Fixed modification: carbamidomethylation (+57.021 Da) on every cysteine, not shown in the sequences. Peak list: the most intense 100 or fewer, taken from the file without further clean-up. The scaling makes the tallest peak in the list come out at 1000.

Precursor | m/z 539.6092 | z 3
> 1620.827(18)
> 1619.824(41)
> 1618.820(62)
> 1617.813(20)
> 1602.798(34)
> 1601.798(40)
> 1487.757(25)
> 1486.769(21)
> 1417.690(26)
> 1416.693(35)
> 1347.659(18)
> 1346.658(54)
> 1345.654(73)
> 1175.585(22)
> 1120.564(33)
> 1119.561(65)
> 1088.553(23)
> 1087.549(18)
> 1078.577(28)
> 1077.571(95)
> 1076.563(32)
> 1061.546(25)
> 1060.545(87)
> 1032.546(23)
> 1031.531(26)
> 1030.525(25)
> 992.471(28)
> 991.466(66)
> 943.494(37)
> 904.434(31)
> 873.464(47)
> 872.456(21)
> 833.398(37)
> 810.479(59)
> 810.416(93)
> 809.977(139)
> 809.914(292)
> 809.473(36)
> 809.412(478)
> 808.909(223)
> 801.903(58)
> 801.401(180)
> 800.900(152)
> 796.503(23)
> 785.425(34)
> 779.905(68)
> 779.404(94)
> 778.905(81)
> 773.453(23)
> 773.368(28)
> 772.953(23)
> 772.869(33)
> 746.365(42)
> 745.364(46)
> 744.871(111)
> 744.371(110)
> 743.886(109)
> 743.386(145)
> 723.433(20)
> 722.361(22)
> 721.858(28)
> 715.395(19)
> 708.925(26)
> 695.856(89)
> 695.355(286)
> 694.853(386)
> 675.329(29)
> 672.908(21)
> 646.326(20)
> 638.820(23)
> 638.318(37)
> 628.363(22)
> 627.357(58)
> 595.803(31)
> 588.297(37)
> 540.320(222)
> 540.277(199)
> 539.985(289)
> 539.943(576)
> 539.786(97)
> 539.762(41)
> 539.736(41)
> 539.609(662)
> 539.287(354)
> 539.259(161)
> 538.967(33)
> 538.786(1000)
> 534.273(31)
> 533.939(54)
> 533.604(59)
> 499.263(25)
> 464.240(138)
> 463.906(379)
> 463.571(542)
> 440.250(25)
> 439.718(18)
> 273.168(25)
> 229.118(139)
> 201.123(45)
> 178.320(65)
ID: DLPTSGSASASKEPAAK
Estimated confidence: confident, 99%
Other possibilities: none
Elemental formula: C67H113N19O27; Precursor mass error: +0.3 ppm; Share of listed intensity explained: 44%; Backbone bonds with an ion: 15 of 16; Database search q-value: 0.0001; Order taken from the database: E13-P14
Peak assignments: 201.123 a2, 229.118 b2, 273.168 z3, 463.571 y15^3, 463.906 y15^3 13C, 464.240 y15^3 13C2, 499.263 z5, 533.604 p-H2O^3, 533.939 p-H2O^3 13C, 534.273 p-H2O^3 13C2, 539.609 p^3, 588.297 c6, 595.803 y13^2, 627.357 z6, 628.363 z6+H, 638.318 z14^2, 638.820 z14^2 13C, 646.326 y14^2, 675.329 c7, 694.853 y15^2, 695.355 y15^2 13C, 695.856 y15^2 13C2, 715.395 z7+H, 743.386 z16^2, 743.886 z16^2 13C, 744.371 c16^2, 744.871 c16^2 13C, 808.909 p^2, 833.398 c9, 872.456 z9, 873.464 z9+H, 904.434 c10, 943.494 z10, 991.466 c11, 992.471 c11 13C, 1030.525 z11, 1031.531 z11+H, 1087.549 z12, 1088.553 z12+H, 1119.561 c12, 1120.564 c12 13C, 1175.585 z13+H, 1345.654 c14, 1346.658 c14 13C, 1347.659 c14 13C2, 1416.693 c15, 1417.690 c15 13C, 1486.769 z16+H

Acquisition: Proteins were proteolysed with trypsin. Ion dissociation was performed by EThcD.